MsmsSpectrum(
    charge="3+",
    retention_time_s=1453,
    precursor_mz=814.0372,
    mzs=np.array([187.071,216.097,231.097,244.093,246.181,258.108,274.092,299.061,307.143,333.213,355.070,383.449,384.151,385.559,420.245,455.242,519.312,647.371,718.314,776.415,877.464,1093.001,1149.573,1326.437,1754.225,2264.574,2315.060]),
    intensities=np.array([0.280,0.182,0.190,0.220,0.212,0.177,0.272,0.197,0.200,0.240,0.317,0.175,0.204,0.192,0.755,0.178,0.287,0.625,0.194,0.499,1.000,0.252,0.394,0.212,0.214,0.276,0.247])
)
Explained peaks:
877.464,y9
420.245,y4
647.371,y7
776.415,y8
1149.573,y12
519.312,y5
187.071,GE internal
333.213,y3
244.093,GEG internal
246.181,y2
384.151,b5-H2O
231.097,ET internal
216.097,SQ internal
258.108,b3
First choice: AGEGSESADKETEGSQTEGAVSSVK
Probability correct: 0.90
Molecular formula: C96H158N28O46
Theoretical neutral mass: 2439.0885 Da
Bonds covered: 9 of 24
Source protein: Ribosomal RNA processing protein 1 homolog B-like (LOC115588430, A0A671XTA2)
Location: 445-469
Protein's organism: Sparus aurata
Observed mass: 2439.090 Da
Stretches of unproven order: A1-E3, G4-E13, G14-Q16, G19-A20, V24-K25

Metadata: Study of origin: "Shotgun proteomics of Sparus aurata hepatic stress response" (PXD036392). organism=Sparus aurata. Sample conditions: material: liver; trial: overcrowding; time: 54 days. The digest was prepared with trypsin. Spectra were acquired on Q Exactive.